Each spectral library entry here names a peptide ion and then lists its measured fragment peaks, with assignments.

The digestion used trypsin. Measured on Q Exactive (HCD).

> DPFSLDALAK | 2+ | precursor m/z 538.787
- 102.056 | 5
- 110.072 | 11
- 120.081 | 100 "Imm-F"
- 125.072 | 5
- 129.103 | 26 "y1-H2O"
- 130.087 | 28 "y1-NH3"
- 136.076 | 10
- 147.113 | 42 "y1"
- 157.134 | 23 "internal AL-CO"
- 159.077 | 5 "internal DA-CO"
- 167.082 | 8
- 185.092 | 66 "a2"
- 185.129 | 26 "internal AL"
- 185.165 | 12
- 187.071 | 5 "internal DA"
- 196.060 | 6
- 201.124 | 7 "y2-NH3"
- 207.113 | 14 "internal FS-CO"
- 213.087 | 44 "b2"
- 217.134 | 15 "internal PF-CO"
- 218.151 | 19 "y2"
- 221.129 | 4
- 227.102 | 9
- 235.107 | 6 "internal FS"
- 245.129 | 7 "internal PF"
- 246.182 | 6
- 255.114 | 8
- 298.213 | 7
- 300.158 | 10 "internal LDA"
- 316.150 | 5 "internal SLD"
- 319.652 | 5
- 331.234 | 9 "y3"
- 332.162 | 4 "a3"
- 340.187 | 10
- 342.146 | 6 "b3-H2O"
- 359.265 | 4
- 360.155 | 12 "b3"
- 369.177 | 5
- 376.157 | 7
- 384.169 | 5
- 387.188 | 12 "internal SLDA"
- 398.171 | 15
- 402.272 | 17 "y4"
- 429.177 | 7 "b4-H2O"
- 439.256 | 5
- 447.189 | 5 "b4"
- 472.270 | 8 "y9-H2O²⁺"
- 481.273 | 16 "y9²⁺"
- 482.260 | 6
- 492.764 | 5
- 500.273 | 8 "y5-NH3"
- 517.300 | 20 "y5"
- 521.272 | 7
- 585.363 | 25
- 586.802 | 6
- 622.256 | 5
- 630.384 | 29 "y6"
- 640.276 | 5
- 717.415 | 93 "y7"
- 722.419 | 5
- 746.337 | 5 "b7"
- 751.309 | 11
- 837.444 | 6
- 864.486 | 53 "y8"
Assignment confidence: 99%